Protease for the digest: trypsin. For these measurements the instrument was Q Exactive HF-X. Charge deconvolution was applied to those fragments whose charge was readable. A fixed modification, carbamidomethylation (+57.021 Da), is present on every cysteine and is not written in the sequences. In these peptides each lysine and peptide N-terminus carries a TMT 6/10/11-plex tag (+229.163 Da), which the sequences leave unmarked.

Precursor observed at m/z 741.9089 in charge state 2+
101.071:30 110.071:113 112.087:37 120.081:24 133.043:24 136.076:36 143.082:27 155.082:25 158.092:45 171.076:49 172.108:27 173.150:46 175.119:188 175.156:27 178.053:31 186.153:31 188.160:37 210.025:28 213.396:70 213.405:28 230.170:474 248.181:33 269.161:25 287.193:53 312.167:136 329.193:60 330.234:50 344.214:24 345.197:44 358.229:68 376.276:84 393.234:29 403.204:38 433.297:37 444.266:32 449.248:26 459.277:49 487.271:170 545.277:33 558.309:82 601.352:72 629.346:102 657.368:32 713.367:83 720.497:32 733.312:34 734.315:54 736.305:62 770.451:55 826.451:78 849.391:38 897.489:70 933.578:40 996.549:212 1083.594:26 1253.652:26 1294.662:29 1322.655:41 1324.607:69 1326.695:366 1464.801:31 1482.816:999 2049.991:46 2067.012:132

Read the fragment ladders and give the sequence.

The precursor at m/z 741.9089, charge 2+, has a neutral mass of 1481.803 Da.

y series (read from the C-terminus; start 19.018, water plus a proton):
y1 175.119: +156.101 = R
y3 329.193: +154.074 = a gap that may be G + P (this step gives no order)
y(n) 657.368: +328.175 = a gap, not read here
y(n) 770.451: +113.083 = L/I
Delta mass, final y ion to intact peptide (MH+): 712.36 = a gap, not read here

From a start of one proton (1.007), the b ions read from the N-terminal end:
b1 287.193: +286.186 = G with the terminal +229.16
b2 358.229: +71.036 = A
b3 487.271: +129.042 = E
b5 713.367: +226.096 = a gap that may be E + P (this step gives no order)
b6 826.451: +113.084 = L/I
b7 897.489: +71.038 = A
b8 996.549: +99.060 = V
b9 1083.594: +87.045 = S

Given the precursor mass, the b ion at 1083.594 and the y ion at 329.193 break bonds that are 71.03 apart: A

That gives GAE[gap 226.096]LAVSA[gap 154.074]R; these steps do not settle the rest. L is written for L/I.

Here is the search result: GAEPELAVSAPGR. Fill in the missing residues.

PE accounts for the 226.096 gap (calc. 226.095).
PG accounts for the 154.074 gap (calc. 154.074).
The whole peptide comes to 1481.804 Da, against 1481.803 measured.

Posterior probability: 99%
Fragment ions:
112.087  Imm-R-NH3
158.092  y1-NH3
175.119  y1
230.170  cleaved tag
287.193  b1
312.167  y3-NH3
329.193  y3
330.234  a2
358.229  b2
459.277  a3
487.271  b3
657.368  y7
713.367  b5
770.451  y8
826.451  b6
897.489  b7
996.549  b8
1083.594  b9
1482.816  parent